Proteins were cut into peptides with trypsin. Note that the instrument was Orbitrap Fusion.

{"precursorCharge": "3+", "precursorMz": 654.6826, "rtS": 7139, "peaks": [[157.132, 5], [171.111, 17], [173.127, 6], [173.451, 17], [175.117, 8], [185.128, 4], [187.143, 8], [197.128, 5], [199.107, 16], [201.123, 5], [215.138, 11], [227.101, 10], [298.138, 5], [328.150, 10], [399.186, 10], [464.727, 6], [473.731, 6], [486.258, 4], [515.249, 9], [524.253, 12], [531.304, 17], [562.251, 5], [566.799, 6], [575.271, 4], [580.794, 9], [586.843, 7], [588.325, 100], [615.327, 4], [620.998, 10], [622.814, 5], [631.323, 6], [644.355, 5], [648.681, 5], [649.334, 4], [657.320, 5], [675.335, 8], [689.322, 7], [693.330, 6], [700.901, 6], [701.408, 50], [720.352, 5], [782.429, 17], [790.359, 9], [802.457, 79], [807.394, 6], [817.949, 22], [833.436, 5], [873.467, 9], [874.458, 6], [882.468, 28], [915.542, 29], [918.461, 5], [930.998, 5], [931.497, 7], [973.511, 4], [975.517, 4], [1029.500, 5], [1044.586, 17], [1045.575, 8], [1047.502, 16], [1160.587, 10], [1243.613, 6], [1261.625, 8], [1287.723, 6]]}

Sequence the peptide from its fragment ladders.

Charge 3+ and m/z 654.6826 put the neutral mass of the precursor at 1961.026 Da.

Reading from the C-terminal end, the y series starts at water plus a proton (19.018):
y1 175.117: +156.099 = R
y 531.304: +356.187 = a gap, not read here
y 588.325: +57.021 = G
y 701.408: +113.083 = L/I
y 802.457: +101.049 = T
y 915.542: +113.085 = L/I
y 1044.586: +129.044 = E
Interval from the last y ion to the full peptide (MH+): 917.45 = a gap, not read here

Take a proton (1.007) as the start and read the b series from the N-terminus:
b2 199.107: +198.100 = a gap consistent with P + T
b3 328.150: +129.043 = E
b4 399.186: +71.036 = A
b5 562.251: +163.065 = Y
b6 675.335: +113.084 = L/I
b7 790.359: +115.024 = D
b8 918.461: +128.102 = K
b9 1047.502: +129.041 = E
b10 1160.587: +113.085 = L/I
b11 1261.625: +101.038 = T

Partial sequence: [198.100 Da]EAYLDKELTLG[356.187 Da]R. L = Leu or Ile.

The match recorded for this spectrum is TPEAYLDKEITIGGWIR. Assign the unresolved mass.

Gap 198.100 -> TP (198.100)
Gap 356.187 -> GWI (356.185)
The whole peptide comes to 1961.026 Da, against 1961.026 measured.

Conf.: 99%
Labelled peaks:
175.12 → y1
531.30 → y4
588.33 → y5
701.41 → y6
802.46 → y7
915.54 → y8
1044.59 → y9
586.84 → y10++
644.36 → y11++
700.90 → y12++
782.43 → y13++
817.95 → y14++
882.47 → y15++
931.00 → y16++
621.00 → y16+++
199.11 → b2
328.15 → b3
399.19 → b4
562.25 → b5
675.34 → b6
790.36 → b7
918.46 → b8
1047.50 → b9
524.25 → b9++
1160.59 → b10
580.79 → b10++
1261.63 → b11
631.32 → b11++
873.47 → y15-H2O++
657.32 → b6-H2O
1029.50 → b9-H2O
515.25 → b9-H2O++
1243.61 → b11-H2O
622.81 → b11-NH3++
171.11 → a2
648.68 → p-H2O+++
187.14 → int. IT-CO
197.13 → int. IT-H2O
215.14 → int. IT
227.10 → int. PE
298.14 → int. PEA
486.26 → int. LDKE
931.50 → y16++ isotope